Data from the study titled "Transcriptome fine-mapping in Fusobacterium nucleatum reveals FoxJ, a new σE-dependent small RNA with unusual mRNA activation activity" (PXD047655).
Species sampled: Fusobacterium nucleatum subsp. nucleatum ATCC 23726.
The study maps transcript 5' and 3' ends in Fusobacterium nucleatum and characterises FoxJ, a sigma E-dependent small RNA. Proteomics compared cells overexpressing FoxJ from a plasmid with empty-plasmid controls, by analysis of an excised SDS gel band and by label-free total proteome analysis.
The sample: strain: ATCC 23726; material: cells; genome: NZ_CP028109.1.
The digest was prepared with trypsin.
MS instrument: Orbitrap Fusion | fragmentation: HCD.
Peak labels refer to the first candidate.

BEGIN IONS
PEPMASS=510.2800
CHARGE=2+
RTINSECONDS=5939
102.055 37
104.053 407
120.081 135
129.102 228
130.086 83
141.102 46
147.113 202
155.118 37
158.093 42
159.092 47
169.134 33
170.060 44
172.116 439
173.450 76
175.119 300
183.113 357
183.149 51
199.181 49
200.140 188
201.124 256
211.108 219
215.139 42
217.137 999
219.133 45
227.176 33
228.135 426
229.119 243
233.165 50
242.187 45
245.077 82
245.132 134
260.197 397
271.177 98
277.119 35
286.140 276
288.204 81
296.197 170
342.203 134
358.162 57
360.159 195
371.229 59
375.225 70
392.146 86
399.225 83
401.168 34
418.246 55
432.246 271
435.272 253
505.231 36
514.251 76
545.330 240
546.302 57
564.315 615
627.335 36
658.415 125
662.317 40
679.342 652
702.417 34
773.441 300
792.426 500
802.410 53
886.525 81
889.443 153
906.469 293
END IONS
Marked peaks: 175.119 y1 +R, 288.204 y2 +I, 435.272 y3 +F, 564.315 y4 +E, 679.342 y5 +D, 792.426 y6 +I, 906.469 y7 +N, 228.135 b2 +LN, 158.093 y1-17, 271.177 y2-17, 418.246 y3-17, 546.302 y4-18, 662.317 y5-17, 889.443 y7-17, 211.108 b2-17, 200.140 a2, 358.162 int. IDE, 392.146 int. DEF, 505.231 int. IDEF, 102.055 E immonium, 120.081 F immonium
Match: LNIDEFIR (prob. 99%)
Mods: none
Elemental formula: C46H74N12O14
Error: +0.7 ppm
Intensity explained: 39%
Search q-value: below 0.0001
Source protein: ATPase AAA-type core domain-containing protein (HMPREF0397_1131, D5RD46)
Residues: 190-197
Organism: Fusobacterium nucleatum
Looks chimeric with: MLDIIGDLK/2 at m/z 509.29, with 147.113 y1, 245.132 b2, 260.197 y2, 360.159 b3, 375.225 y3, 432.246 y4, 545.330 y5, 658.415 y6, 773.441 y7, 886.525 y8